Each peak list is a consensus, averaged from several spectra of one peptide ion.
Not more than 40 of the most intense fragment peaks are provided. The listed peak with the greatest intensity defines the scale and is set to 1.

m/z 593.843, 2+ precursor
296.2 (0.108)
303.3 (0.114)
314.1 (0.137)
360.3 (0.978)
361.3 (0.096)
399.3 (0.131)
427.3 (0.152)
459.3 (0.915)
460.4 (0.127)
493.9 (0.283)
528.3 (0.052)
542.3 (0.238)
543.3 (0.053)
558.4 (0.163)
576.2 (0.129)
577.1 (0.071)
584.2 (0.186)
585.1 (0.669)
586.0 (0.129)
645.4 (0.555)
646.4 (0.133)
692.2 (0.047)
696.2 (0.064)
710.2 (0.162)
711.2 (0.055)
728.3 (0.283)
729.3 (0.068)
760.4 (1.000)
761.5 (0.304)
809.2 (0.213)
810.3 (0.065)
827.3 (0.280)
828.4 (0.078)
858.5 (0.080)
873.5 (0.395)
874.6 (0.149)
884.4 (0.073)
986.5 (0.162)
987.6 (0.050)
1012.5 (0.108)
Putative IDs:
1) LSLLDSVVGQR - near certain, 99%
Modified residues: none
Molecular formula: C51H91N15O17
Bonds covered: 9 of 10
Labelled peaks: {"303.3": "y2", "360.3": "y3", "459.3": "y4", "558.4": "y5", "645.4": "y6", "760.4": "y7", "873.5": "y8", "986.5": "y9", "493.9": "y9++", "314.1": "b3", "427.3": "b4", "542.3": "b5", "728.3": "b7", "827.3": "b8", "884.4": "b9", "1012.5": "b10", "528.3": "y10-H2O++", "296.2": "b3-H2O", "399.3": "a4", "585.1": "p-H2O++", "361.3": "y3 13C", "460.4": "y4 13C", "543.3": "b5 13C", "646.4": "y6 13C", "729.3": "b7 13C", "761.5": "y7 13C", "828.4": "b8 13C", "874.6": "y8 13C", "987.6": "y9 13C"}

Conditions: Organism of origin: Rattus norvegicus. The fragments were produced by CID. Fragment m/z values are accurate only to about 0.5.